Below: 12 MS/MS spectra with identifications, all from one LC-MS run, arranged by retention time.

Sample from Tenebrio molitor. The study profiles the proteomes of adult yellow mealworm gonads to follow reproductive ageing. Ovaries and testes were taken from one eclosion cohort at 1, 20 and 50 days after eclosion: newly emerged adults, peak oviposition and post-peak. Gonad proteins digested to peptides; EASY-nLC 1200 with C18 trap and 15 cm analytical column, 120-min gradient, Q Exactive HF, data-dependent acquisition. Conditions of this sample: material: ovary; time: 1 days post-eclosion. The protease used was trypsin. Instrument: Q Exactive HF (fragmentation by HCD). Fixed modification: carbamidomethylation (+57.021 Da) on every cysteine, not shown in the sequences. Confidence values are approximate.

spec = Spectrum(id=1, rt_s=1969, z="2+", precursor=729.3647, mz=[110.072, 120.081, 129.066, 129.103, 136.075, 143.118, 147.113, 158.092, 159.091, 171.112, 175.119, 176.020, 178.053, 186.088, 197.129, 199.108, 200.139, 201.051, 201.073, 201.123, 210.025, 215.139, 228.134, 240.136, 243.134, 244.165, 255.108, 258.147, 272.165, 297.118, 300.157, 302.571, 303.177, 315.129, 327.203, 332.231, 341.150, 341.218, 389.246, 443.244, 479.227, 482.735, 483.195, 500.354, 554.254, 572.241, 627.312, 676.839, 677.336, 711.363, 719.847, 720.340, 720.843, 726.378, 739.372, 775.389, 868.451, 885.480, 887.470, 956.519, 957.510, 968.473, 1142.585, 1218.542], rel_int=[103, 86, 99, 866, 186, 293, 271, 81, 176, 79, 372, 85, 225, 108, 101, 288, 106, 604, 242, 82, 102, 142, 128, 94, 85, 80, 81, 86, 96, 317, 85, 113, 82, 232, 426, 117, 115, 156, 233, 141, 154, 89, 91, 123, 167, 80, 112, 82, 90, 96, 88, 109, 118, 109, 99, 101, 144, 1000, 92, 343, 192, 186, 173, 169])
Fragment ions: y1-18 (129.10), y1 (147.11), immonium W (159.09), b3-18 (297.12), b3 (315.13), y3 (332.23), y8(2+) (443.24), b4-18 (483.20), int(PNNLD) (554.25), b5 (572.24), y11-17(2+) (627.31), prec-18(2+) (719.85), prec-17(2+) (720.34), prec-17(2+) iso1 (720.84), y8-17 (868.45), y8 (885.48), y9 (956.52), y10 (1142.59)
Proposed sequence: EGQWAPNNLDGKK via the M+1 peak
Estimated confidence: high
Monoisotopic mass: 1455.7106 Da
Share of listed intensity explained: 40%

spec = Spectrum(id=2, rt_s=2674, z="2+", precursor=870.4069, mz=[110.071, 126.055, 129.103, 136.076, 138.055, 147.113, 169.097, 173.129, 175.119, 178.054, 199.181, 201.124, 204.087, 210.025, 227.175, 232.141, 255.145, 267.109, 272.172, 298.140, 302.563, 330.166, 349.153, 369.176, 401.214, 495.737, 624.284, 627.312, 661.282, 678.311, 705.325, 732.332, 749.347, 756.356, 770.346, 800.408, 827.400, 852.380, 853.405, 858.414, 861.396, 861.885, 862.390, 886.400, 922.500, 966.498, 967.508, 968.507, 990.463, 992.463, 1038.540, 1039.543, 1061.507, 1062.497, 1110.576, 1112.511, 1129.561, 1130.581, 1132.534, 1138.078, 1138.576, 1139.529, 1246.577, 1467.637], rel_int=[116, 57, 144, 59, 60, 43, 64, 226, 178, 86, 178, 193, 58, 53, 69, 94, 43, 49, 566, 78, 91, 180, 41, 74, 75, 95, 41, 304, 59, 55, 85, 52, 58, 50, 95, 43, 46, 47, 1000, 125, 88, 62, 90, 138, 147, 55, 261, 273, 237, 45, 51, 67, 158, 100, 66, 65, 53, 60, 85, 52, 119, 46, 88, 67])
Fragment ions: immonium H (110.07), immonium Y (136.08), a2 (173.13), y1 (175.12), b2 (201.12), y2-17 (255.15), y2 (272.17), b3 (330.17), int(YNA) (349.15), y3 (401.21), y8(2+) (495.74), y5 (627.31), b6-17 (661.28), b6 (678.31), y12(2+) (705.33), b7 (749.35), y6 (756.36), y7 (853.41), a8 (858.41), prec-17(2+) (861.40), b8 (886.40), y8 (990.46), y9 (1061.51), b10 (1112.51), y10 (1132.53), y11 (1246.58), b13 (1467.64)
Proposed sequence: SLEYNAAHPEPEEPR via the M+1 peak
Estimated confidence: very high
Monoisotopic mass: 1737.7958 Da
Share of listed intensity explained: 59%

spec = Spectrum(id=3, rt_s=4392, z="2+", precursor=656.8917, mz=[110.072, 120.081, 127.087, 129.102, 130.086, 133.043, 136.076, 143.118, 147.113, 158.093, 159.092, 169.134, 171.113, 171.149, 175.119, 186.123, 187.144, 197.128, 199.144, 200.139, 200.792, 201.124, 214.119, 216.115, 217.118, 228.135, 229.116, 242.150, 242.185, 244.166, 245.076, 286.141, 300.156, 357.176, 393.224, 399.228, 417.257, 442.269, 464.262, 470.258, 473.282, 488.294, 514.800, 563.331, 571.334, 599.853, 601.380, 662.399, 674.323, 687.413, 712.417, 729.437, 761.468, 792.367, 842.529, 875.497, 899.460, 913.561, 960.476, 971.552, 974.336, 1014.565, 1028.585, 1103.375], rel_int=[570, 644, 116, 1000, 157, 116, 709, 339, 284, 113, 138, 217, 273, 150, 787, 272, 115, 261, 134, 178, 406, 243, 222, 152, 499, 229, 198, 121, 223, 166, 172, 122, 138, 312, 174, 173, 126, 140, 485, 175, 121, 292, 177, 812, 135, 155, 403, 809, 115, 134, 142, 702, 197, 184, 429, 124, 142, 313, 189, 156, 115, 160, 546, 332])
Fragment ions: a2 (143.12), y1-17 (158.09), b2 (171.11), y1 (175.12), int(GID) (286.14), int(IDA) (300.16), int(GIDA) (357.18), b4 (399.23), y3 (417.26), a5 (442.27), b5 (470.26), y4 (488.29), y9(2+) (514.80), y10(2+) (571.33), y11(2+) (599.85), y5 (601.38), y6-17 (712.42), y6 (729.44), y7 (842.53), y8 (913.56), y9 (1028.59)
Proposed sequence: LGIDALQLANKR via the M+1 peak
Estimated confidence: very high
Monoisotopic mass: 1310.7670 Da
Share of listed intensity explained: 33%

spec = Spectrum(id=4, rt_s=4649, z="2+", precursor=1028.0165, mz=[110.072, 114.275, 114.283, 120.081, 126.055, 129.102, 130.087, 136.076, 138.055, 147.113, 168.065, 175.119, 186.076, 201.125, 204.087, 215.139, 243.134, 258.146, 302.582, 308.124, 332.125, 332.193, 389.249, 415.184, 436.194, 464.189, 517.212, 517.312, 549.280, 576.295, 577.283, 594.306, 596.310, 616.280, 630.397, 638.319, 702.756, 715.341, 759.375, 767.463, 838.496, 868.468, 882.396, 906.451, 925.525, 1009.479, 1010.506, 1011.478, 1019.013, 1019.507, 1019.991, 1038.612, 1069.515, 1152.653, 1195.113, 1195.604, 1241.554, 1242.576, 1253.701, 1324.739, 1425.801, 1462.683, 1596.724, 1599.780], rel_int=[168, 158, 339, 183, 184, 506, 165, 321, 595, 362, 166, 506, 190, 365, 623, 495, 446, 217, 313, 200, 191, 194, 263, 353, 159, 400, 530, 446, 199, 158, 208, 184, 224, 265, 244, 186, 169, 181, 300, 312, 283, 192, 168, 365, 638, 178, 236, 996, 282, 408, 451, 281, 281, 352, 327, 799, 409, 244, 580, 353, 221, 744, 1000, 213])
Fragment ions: immonium H (110.07), y1 (175.12), a2 (201.13), y3 (389.25), y4 (517.31), y5 (630.40), y6 (767.46), y7 (838.50), y8 (925.53), prec-17(2+) (1019.01), prec-17(2+) iso1 (1019.51), y9 (1038.61), y10 (1152.65), y11 (1253.70), y12 (1324.74)
Proposed sequence: DINNGDTATNLSAHIQTLR via the M+1 peak
Estimated confidence: high
Monoisotopic mass: 2053.0188 Da
Share of listed intensity explained: 25%

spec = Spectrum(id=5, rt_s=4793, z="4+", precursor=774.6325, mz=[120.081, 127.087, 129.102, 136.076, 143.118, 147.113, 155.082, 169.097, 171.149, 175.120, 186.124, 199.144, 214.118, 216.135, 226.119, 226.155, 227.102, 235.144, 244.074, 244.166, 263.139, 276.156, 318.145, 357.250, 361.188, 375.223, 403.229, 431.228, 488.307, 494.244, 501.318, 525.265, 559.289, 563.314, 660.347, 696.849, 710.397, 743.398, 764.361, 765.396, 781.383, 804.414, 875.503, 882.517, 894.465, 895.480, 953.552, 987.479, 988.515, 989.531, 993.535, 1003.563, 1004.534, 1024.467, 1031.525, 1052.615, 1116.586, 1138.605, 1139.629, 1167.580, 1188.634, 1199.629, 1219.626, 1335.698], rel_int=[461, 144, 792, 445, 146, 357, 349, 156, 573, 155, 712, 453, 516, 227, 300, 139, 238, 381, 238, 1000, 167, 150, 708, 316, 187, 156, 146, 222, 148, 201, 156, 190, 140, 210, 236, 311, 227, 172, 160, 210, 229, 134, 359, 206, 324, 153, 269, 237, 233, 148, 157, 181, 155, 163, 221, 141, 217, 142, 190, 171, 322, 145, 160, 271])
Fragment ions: immonium F (120.08), y1-18 (129.10), y1 (147.11), y5(2+) (263.14), b9(2+) (494.24), y5 (525.27), y7-17 (764.36), y7 (781.38), y8 (894.47), b9 (987.48), y9 (993.54), y11 (1219.63)
Proposed sequence: SAHHVVNQNPAFSNSIGDPEVIQQSGSFK via the M+1 peak
Estimated confidence: high
Monoisotopic mass: 3093.4904 Da
Share of listed intensity explained: 20%

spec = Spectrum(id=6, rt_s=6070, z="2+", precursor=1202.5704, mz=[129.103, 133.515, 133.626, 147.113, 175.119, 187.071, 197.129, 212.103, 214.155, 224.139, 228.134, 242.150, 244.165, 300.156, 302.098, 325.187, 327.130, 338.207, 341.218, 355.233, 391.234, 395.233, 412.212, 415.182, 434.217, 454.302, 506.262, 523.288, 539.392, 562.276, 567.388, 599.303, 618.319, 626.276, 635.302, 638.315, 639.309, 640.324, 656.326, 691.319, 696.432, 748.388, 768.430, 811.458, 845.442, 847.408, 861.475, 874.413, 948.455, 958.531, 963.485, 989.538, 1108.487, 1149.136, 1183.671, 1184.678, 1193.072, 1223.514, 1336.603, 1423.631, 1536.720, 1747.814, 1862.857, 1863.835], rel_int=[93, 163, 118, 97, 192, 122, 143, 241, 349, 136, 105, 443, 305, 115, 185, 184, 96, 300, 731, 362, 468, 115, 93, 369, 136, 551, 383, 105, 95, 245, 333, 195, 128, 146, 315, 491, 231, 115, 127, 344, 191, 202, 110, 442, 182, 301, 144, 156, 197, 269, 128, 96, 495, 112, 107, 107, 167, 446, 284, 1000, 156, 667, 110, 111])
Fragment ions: y1 (175.12), int(GE) (187.07), int(PN) (212.10), a2 (214.16), b2-18 (224.14), int(NI) (228.13), b2 (242.15), int(LGE) (300.16), int(GED) (302.10), int(PNI) (325.19), int(DPN) (327.13), b3-17 (338.21), b3 (355.23), b4-17 (395.23), int(LGED) (415.18), y3 (434.22), b5-18 (523.29), y4 (562.28), b6-18 (638.32), b6 (656.33), y5 (691.32), y7 (847.41), y15(2+) (874.41), y8 (948.46), b9-17 (963.49), y9 (1108.49), prec-18(2+) (1193.07), y10 (1223.51), y11 (1336.60), y12 (1423.63), y13 (1536.72), y15 (1747.81)
Proposed sequence: QLLGEDPNISLDCTGVEQCVR via the M+1 peak
Estimated confidence: very high
Monoisotopic mass: 2402.1206 Da
Share of listed intensity explained: 56%

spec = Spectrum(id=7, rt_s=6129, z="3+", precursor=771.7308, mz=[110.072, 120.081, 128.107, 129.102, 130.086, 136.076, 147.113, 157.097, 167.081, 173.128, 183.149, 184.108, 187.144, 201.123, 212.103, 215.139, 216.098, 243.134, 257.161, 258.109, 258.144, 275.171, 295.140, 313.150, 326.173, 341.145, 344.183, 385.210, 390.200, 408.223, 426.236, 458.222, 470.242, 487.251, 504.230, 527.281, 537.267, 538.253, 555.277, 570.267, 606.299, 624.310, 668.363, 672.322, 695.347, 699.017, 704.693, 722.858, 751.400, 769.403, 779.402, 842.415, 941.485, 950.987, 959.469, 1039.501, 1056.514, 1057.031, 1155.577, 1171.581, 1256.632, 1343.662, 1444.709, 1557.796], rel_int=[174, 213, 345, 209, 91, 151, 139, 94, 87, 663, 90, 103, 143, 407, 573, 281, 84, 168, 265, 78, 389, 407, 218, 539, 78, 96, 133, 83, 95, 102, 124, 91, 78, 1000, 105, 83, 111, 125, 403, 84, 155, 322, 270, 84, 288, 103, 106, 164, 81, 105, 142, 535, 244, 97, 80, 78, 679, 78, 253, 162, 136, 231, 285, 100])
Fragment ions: immonium H (110.07), immonium F (120.08), y1-18 (129.10), y1-17 (130.09), y1 (147.11), a2 (173.13), int(PN-28) (184.11), int(TL-28) (187.14), b2 (201.12), int(PN) (212.10), int(TL) (215.14), int(NT) (216.10), int(LE) (243.13), y2-18 (257.16), y2-17 (258.14), y2 (275.17), int(TPN-18) (295.14), int(TPN) (313.15), int(TLE-18) (326.17), int(PDQ) (341.15), int(TLE) (344.18), y3 (390.20), int(PNTL) (426.24), int(NTLE) (458.22), y4 (487.25), int(PNTLE) (555.28), y5-18 (606.30), y5 (624.31), int(PNTLEI) (668.36), y6 (695.35), y19(3+) (704.69), y13(2+) (722.86), y14(2+) (779.40), y7 (842.42), y8 (941.49), y17(2+) (950.99), y9 (1056.51), y10 (1155.58), y11 (1256.63), y12 (1343.66), y13 (1444.71), y14 (1557.80)
Proposed sequence: VTPNTLEITSTVDVFAHPDQK via the M+1 peak
Estimated confidence: high
Monoisotopic mass: 2311.1696 Da
Share of listed intensity explained: 82%

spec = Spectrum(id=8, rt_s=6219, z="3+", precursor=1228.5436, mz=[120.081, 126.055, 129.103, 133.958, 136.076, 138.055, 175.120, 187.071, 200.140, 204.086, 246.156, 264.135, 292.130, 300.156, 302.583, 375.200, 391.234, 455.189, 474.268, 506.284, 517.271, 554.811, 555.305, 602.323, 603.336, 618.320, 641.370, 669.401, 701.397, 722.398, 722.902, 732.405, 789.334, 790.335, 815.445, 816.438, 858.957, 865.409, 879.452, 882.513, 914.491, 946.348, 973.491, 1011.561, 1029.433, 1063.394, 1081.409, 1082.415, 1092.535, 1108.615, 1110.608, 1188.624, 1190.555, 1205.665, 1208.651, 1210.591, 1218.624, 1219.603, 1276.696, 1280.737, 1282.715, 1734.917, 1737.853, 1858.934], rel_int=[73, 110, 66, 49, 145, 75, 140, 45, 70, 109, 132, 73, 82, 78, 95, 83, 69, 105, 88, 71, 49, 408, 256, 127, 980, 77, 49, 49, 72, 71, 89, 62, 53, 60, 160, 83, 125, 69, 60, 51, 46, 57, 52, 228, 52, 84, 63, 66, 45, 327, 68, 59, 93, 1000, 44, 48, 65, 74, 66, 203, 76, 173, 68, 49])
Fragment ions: immonium F (120.08), immonium Y (136.08), y1 (175.12), int(GE) (187.07), y2 (246.16), b3 (300.16), y3 (375.20), int(PPPV) (391.23), y4 (474.27), y9(2+) (506.28), y10(2+) (554.81), y5 (602.32), y11(2+) (603.34), y6 (701.40), y7 (815.45), y9 (1011.56), y10 (1108.62), y11 (1205.67), y12 (1276.70)
Proposed sequence: LGEYNTETDTDCINNGFGEDCAPPPVNVQVEAR via the M+2 peak
Estimated confidence: high
Monoisotopic mass: 3680.5995 Da
Share of listed intensity explained: 55%

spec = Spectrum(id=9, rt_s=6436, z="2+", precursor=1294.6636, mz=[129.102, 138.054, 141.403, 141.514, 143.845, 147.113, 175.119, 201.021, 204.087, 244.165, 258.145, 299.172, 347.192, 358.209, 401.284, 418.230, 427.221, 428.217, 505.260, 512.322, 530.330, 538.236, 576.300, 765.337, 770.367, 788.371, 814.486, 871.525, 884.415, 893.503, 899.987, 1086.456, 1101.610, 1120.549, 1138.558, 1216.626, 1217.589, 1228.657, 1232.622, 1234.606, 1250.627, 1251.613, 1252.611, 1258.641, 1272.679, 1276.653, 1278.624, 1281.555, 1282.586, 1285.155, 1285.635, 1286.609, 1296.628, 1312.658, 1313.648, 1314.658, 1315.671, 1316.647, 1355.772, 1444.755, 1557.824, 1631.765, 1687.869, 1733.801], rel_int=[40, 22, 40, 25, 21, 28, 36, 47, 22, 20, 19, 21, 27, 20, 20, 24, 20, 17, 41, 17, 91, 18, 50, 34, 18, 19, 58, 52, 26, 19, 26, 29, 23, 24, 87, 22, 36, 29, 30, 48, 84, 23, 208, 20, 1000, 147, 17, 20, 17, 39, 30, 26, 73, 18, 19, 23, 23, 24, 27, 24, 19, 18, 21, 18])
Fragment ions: y1-18 (129.10), y1 (147.11), y2-18 (258.15), y3 (347.19), y4 (418.23), b4-18 (427.22), y5 (505.26), y6 (576.30), b7-18 (770.37), b7 (788.37), y17(2+) (899.99), y11 (1101.61), y12 (1216.63), prec-17(2+) (1285.16), y14 (1444.76), y15 (1557.82)
Proposed sequence: LTTEVEDLQIEVDRANAIASAAEK via the M+2 peak
Estimated confidence: high
Could also be: LTTEVEDLQ[Deamidated]IEVDRANAIASAAEK via the M+1 peak - very low
Deamidation and a 13C precursor both add about 1 Da.
Monoisotopic mass: 2585.3184 Da
Share of listed intensity explained: 14%

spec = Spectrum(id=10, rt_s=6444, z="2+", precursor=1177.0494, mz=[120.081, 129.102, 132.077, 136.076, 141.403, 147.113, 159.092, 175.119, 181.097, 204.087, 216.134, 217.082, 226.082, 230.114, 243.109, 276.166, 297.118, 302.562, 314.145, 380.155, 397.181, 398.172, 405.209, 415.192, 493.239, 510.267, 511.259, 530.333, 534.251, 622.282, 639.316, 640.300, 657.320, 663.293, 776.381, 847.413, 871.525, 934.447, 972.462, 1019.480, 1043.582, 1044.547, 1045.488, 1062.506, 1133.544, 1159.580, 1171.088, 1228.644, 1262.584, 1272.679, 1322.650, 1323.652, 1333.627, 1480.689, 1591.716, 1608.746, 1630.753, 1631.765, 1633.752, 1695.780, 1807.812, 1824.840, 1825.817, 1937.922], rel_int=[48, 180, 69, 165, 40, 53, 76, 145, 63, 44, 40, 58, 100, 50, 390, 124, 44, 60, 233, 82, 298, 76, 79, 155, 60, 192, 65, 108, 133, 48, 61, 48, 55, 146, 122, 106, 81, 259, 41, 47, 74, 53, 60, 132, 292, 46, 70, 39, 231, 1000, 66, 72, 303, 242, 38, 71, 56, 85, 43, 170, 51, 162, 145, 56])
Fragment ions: immonium F (120.08), y1 (175.12), int(ES) (217.08), b2-17 (226.08), b2 (243.11), y2 (276.17), b3-17 (297.12), b3 (314.15), b4-18 (397.18), y3 (405.21), b4 (415.19), b5-18 (510.27), y4 (534.25), b6 (657.32), y5 (663.29), y6 (776.38), y7 (847.41), y8 (934.45), b9 (1019.48), y9-17 (1045.49), y9 (1062.51), y10 (1133.54), y11 (1262.58), y12 (1333.63), y13 (1480.69), y14-17 (1591.72), y14 (1608.75), y15 (1695.78), y17 (1937.92)
Proposed sequence: NQATIESQFAEAQSALEEETR via the M+1 peak
Estimated confidence: very high
Monoisotopic mass: 2351.0877 Da
Share of listed intensity explained: 55%

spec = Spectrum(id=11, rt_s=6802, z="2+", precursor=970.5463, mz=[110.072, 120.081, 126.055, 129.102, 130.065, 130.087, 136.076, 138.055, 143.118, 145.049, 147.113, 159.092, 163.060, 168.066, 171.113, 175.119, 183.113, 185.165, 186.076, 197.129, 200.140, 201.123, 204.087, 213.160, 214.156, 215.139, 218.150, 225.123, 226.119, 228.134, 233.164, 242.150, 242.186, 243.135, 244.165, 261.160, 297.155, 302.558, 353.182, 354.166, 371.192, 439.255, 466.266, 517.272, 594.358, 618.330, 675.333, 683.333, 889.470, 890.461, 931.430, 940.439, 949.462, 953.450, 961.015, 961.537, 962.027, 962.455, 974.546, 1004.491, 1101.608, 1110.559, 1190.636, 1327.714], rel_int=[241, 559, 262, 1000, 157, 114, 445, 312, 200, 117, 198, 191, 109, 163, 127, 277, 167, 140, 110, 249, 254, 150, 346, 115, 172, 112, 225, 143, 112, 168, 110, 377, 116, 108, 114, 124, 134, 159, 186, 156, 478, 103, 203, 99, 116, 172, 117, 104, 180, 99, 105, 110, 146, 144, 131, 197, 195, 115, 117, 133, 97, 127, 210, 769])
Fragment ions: y1-18 (129.10), y1-17 (130.09), y1 (147.11), y2-18 (200.14), y2-17 (201.12), a2 (214.16), y2 (218.15), b2-17 (225.12), b2 (242.15), b3-18 (353.18), b3-17 (354.17), b3 (371.19), int(PLLD) (439.26), b4-18 (466.27), b5-18 (594.36), y6 (675.33), y8 (889.47), prec-17(2+) (961.54), y9 (1004.49), y12 (1327.71)
Proposed sequence: QLELKPLLDTINDLDAK via the M+1 peak
Estimated confidence: very high
Monoisotopic mass: 1938.0674 Da
Share of listed intensity explained: 41%

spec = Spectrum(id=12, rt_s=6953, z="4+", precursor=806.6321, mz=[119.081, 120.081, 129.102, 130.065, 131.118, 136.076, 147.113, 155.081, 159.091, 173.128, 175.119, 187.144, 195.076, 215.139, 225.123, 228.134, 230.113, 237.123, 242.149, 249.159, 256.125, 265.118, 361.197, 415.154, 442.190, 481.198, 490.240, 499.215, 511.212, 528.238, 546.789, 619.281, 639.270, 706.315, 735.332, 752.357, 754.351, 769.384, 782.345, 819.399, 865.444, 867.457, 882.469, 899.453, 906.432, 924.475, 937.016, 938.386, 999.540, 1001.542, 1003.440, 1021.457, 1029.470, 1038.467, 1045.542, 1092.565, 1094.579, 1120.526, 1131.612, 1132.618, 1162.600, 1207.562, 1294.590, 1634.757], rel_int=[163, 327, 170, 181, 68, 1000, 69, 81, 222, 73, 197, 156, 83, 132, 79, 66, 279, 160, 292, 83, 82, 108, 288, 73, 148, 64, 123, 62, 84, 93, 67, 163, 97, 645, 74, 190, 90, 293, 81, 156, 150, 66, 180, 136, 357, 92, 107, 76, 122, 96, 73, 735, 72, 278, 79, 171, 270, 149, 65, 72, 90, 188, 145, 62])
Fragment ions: immonium Y (136.08), int(PG) (155.08), immonium W (159.09), y1 (175.12), b2-17 (225.12), int(IN) (228.13), int(YT-28) (237.12), b2 (242.15), int(YT) (265.12), y2 (361.20), int(NDNA) (415.15), int(PGTGE) (442.19), y3 (490.24), int(PGTGEG) (499.22), y4 (619.28), y5 (706.32), b7-17 (752.36), b7 (769.38), y6 (819.40), b8-17 (865.44), b8 (882.47), y7 (906.43), y8-18 (1003.44), y8 (1021.46), y19-18(2+) (1029.47), y19(2+) (1038.47), y9 (1120.53), y10 (1207.56), y11 (1294.59), y14 (1634.76)
Proposed sequence: IQINDNALYTPGTGEGPWSSVDSLSEEWR via the M+2 peak
Estimated confidence: very high
Monoisotopic mass: 3220.4949 Da
Share of listed intensity explained: 63%